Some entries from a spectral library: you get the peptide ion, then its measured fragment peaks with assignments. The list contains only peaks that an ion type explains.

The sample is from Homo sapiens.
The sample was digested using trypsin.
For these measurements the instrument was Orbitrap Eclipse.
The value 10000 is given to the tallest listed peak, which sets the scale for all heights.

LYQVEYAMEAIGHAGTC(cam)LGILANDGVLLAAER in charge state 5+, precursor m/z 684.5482
[175.119, 862] <y1>
[230.077, 698] <int(ND)>
[249.159, 1450] <a2>
[277.154, 775] <b2>
[280.163, 700] <y5^2>
[287.098, 919] <int(NDG)>
[304.161, 672] <y2>
[336.705, 1663] <y6^2>
[375.198, 2668] <y3>
[405.213, 1498] <b3>
[414.198, 696] <int(LAND)>
[446.235, 10000] <y4>
[504.281, 923] <b4>
[559.319, 7109] <y5>
[621.345, 732] <y12^2>
[633.324, 947] <b5>
[672.403, 8774] <y6>
[771.472, 681] <y7>
[796.386, 787] <b6>
[828.492, 1422] <y8>
[867.420, 1420] <b7>
[938.921, 679] <b17-H2O^2>
[943.519, 1215] <y9>
[947.927, 611] <b17^2>
[998.463, 603] <b8>
[1032.978, 2593] <b19^2>
[1057.561, 1063] <y10>
[1089.520, 1061] <b20^2>
[1127.507, 688] <b9>
[1128.599, 1057] <y11>
[1198.540, 671] <b10>
Confidence: 0.99

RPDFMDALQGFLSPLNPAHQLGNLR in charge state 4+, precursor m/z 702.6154
[201.123, 938] <int(LS)>
[325.187, 1662] <int(PLN)>
[417.184, 1755] <b7^2>
[443.918, 1024] <y12^3>
[444.251, 1168] <y12^3 iso1>
[473.726, 1749] <b8^2>
[503.282, 950] <y9^2>
[537.755, 1564] <b9^2>
[557.259, 872] <b10-H2O^2>
[560.305, 1242] <y10^2>
[566.267, 3219] <b10^2>
[616.847, 1045] <y11^2>
[639.797, 1051] <b11^2>
[640.302, 1130] <b11^2 iso1>
[665.373, 7278] <y12^2>
[665.874, 7399] <y12^2 iso1>
[696.342, 1587] <b12^2>
[700.410, 967] <y6>
[708.889, 10000] <y13^2>
[730.851, 919] <b13-H2O^2>
[739.858, 766] <b13^2>
[756.921, 964] <y14-NH3^2>
[762.324, 3062] <b6>
[765.431, 6472] <y14^2>
[833.361, 9027] <b7>
[837.469, 2092] <y7>
[838.965, 1340] <y15^2>
[867.476, 7630] <y16^2>
[918.449, 1197] <a8>
[922.995, 1233] <y17-NH3^2>
[931.504, 2227] <y17^2>
[946.445, 5122] <b8>
[1005.558, 3834] <y9>
[1074.503, 1303] <b9>
[1119.601, 1029] <y10>
[1131.524, 3358] <b10>
Confidence: 0.99